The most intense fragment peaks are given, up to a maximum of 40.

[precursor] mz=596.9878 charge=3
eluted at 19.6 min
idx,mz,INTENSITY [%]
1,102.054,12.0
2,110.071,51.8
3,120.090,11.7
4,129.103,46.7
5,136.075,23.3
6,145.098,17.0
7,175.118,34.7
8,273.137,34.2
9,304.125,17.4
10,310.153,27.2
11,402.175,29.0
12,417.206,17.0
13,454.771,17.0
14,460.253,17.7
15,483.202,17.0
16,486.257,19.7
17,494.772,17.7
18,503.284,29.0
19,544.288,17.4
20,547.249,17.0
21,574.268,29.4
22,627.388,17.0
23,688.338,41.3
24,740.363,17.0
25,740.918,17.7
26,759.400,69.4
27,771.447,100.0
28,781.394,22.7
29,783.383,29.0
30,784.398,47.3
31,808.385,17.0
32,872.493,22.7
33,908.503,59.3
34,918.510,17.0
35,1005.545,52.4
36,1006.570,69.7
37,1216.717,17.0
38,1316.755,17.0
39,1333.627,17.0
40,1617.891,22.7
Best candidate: TAHYTPLPHGSNPLKR
Match confidence: very strong
PTMs: none; Monoisotopic mass: 1787.9431 Da; Share of listed intensity explained: 47%; Bond coverage: 8 of 15; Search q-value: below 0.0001; Neutral mass: 1787.942 Da; Order not fixed by the main ion series: T1-H3, P6-L7, G10-S11, N12-K15
Assigned peaks: 175.118 y1 | 627.388 y5 | 771.447 y7 | 908.503 y8 | 1005.545 y9 | 503.284 y9++ | 1316.755 y12 | 310.153 b3 | 574.268 b5 | 784.398 b7 | 494.772 y9-NH3++ | 145.098 a2 | 402.175 int HYT | 110.071 imm H | 136.075 imm Y

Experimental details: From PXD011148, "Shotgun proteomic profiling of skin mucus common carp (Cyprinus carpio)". The sample originates from Cyprinus carpio. The proteins were cleaved with trypsin. Instrument for these spectra: TripleTOF 5600.